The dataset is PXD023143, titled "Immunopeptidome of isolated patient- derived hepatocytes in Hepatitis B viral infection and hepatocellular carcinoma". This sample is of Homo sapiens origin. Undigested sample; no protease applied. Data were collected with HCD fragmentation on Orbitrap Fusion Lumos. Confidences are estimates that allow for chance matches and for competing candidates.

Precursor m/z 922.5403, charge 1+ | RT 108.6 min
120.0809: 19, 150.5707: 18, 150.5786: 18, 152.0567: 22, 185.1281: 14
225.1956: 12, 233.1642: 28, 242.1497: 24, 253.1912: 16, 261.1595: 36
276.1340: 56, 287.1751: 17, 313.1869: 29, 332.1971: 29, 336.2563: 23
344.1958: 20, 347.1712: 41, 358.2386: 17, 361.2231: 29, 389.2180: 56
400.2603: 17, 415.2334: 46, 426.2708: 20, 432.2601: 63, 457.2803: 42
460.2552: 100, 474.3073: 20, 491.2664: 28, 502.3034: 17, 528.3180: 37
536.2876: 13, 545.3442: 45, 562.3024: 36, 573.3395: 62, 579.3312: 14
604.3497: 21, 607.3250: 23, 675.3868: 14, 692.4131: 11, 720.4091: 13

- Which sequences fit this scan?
  ALFGALFLA
Assignment confidence: 98%
Alternative assignments: none in contention

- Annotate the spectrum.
  F immonium at 120.0809 | b2 at 185.1281 | int GAL at 242.1497 | int FGA at 276.1340 | b3 at 332.1971 | a4 at 361.2231 | b4 at 389.2180 | a5 at 432.2601 | b5 at 460.2552 | a6 at 545.3442 | b6 at 573.3395 | a7 at 692.4131 | b7 at 720.4091